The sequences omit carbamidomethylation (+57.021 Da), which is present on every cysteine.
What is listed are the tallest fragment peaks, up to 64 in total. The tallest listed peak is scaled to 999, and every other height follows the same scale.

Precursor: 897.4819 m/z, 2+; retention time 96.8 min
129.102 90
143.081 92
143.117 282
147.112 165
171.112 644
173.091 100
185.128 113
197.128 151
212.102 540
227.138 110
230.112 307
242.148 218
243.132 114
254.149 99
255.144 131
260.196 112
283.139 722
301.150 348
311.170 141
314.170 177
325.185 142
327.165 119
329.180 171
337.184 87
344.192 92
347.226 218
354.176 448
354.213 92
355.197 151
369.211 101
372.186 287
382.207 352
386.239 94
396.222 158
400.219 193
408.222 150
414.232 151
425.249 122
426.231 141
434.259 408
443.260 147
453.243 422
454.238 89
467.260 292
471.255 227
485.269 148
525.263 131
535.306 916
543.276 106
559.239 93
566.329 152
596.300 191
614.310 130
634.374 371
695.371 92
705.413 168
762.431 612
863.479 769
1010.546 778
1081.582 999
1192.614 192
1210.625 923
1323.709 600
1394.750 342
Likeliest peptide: VAAGTALEAFTGAVTSSLK (confidence 0.99)
PTMs: none
Formula: C79H132N20O27
Mass error: -4.4 ppm
Intensity explained: 72%
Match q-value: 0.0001
Protein match: HU, DNA-binding transcriptional regulator, beta subunit (hupB, A0A0K2G735)
Species: Nitrospira moscoviensis
Peak labels: 129.102 is y1-H2O | 143.081 is internal AA | 143.117 is a2 | 147.112 is y1 | 171.112 is b2 | 173.091 is internal TA | 185.128 is internal AL | 212.102 is internal AGT-H2O | 230.112 is internal AGT | 242.148 is b3 | 243.132 is internal LE | 260.196 is y2 | 301.150 is internal AAGT | 314.170 is internal ALE | 329.180 is internal TGAV | 347.226 is y3 | 382.207 is b5-H2O | 400.219 is b5 | 434.259 is y4 | 443.260 is a6 | 453.243 is b6-H2O | 471.255 is b6 | 535.306 is y5 | 566.329 is b7-H2O | 634.374 is y6 | 695.371 is b8-H2O | 705.413 is y7 | 762.431 is y8 | 863.479 is y9 | 1010.546 is y10 | 1081.582 is y11 | 1192.614 is y12-H2O | 1210.625 is y12 | 1323.709 is y13 | 1394.750 is y14

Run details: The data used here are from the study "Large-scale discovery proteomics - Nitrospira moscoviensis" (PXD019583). Sample organism: Nitrospira moscoviensis. The sample: run type: fraction series; strain: M-1; genome: NZ_CP011801.1; material: cells; medium: NOB mineral salts medium with nitrite; setting: membrane bioreactor, steady state; extract: soluble protein fraction, high pH reversed-phase fractionated; fraction: high pH fraction 7. Digestion: trypsin. Measurements were performed with Q Exactive as the instrument.